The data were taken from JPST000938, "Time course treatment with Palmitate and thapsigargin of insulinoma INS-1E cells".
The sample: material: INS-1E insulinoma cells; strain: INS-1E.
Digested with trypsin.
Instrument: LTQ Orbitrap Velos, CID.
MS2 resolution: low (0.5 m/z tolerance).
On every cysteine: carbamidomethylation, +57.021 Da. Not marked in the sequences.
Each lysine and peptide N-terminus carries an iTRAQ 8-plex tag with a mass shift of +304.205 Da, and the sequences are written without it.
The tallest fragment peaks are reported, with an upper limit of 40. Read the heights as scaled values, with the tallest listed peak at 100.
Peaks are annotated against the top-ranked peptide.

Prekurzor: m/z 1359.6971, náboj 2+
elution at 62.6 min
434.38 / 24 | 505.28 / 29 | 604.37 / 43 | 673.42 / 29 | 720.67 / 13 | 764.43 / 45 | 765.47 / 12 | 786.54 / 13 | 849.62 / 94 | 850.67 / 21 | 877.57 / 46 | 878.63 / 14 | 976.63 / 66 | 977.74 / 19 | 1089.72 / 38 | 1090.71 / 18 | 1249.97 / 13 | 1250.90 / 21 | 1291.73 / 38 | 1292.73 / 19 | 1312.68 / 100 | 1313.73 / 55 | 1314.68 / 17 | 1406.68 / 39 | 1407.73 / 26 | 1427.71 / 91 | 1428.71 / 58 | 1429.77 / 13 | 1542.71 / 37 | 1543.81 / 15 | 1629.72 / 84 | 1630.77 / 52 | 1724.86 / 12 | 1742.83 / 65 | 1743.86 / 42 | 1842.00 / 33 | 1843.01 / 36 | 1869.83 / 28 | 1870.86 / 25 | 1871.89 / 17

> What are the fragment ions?
* 720.67 = y3 +KIR
* 849.62 = y4 +E
* 1312.68 = y8
* 1427.71 = y9 +D
* 1542.71 = y10 +D
* 1629.72 = y11 +S
* 1742.83 = y12 +L
* 1842.00 = y13 +V
* 434.38 = b1 +E
* 505.28 = b2 +A
* 604.37 = b3 +V
* 764.43 = b4 +C
* 877.57 = b5 +I
* 976.63 = b6 +V
* 1089.72 = b7 +L
* 1291.73 = b9 +SD
* 1406.68 = b10 +D
* 1869.83 = b14
* 1724.86 = y12-H2O
* 765.47 = b4 M+1
* 850.67 = y4 M+1
* 878.63 = b5 M+1
* 977.74 = b6 M+1
* 1090.71 = b7 M+1
* 1292.73 = b9 M+1
* 1313.73 = y8 M+1
* 1407.73 = b10 M+1
* 1428.71 = y9 M+1
* 1543.81 = y10 M+1
* 1630.77 = y11 M+1
* 1743.86 = y12 M+1
* 1843.01 = y13 M+1
* 1870.86 = b14 M+1

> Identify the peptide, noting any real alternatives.
EAVCIVLSDDTCSDEKIR [0.99]